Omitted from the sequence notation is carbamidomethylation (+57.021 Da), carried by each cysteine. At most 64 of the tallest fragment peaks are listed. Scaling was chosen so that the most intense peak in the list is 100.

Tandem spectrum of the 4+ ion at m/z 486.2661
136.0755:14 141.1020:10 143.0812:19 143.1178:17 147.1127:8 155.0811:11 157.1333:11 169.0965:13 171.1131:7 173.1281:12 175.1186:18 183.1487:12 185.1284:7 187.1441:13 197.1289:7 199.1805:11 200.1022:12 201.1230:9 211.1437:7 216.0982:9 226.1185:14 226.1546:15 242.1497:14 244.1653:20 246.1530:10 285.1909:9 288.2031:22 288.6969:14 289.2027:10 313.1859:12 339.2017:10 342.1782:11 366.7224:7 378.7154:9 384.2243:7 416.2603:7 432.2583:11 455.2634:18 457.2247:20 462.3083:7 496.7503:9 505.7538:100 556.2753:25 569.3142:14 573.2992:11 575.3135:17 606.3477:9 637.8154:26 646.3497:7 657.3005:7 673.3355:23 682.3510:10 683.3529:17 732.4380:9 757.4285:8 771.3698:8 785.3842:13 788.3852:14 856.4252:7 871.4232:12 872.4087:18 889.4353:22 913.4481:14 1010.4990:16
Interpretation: PKPAPIQVTPGASEHTVGR (99%)
Elemental formula: C85H140N26O26; Precursor mass error: -4.1 ppm; Neutral mass: 1941.035 Da
Explained peaks: 175.1186 [y1]; 216.0982 [internal GAS]; 226.1185 [internal PGA]; 226.1546 [b2]; 246.1530 [b5++]; 339.2017 [internal PIQ]; 366.7224 [b7++]; 416.2603 [b8++]; 432.2583 [y4]; 457.2247 [y9++]; 496.7503 [y10-H2O++]; 505.7538 [y10++]; 556.2753 [y11++]; 569.3142 [y5]; 732.4380 [b7]; 785.3842 [y7]; 856.4252 [y8]; 913.4481 [y9]; 1010.4990 [y10]

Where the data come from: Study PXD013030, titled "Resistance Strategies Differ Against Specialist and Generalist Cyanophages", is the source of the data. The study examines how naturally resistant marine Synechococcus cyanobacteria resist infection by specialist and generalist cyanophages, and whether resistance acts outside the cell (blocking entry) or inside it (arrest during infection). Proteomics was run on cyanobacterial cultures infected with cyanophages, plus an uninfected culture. Conditions of this sample: organism: Synechococcus; treatment: cyanophage infection. The peptides result from digestion with trypsin. MS/MS on Q Exactive, fragmentation by HCD.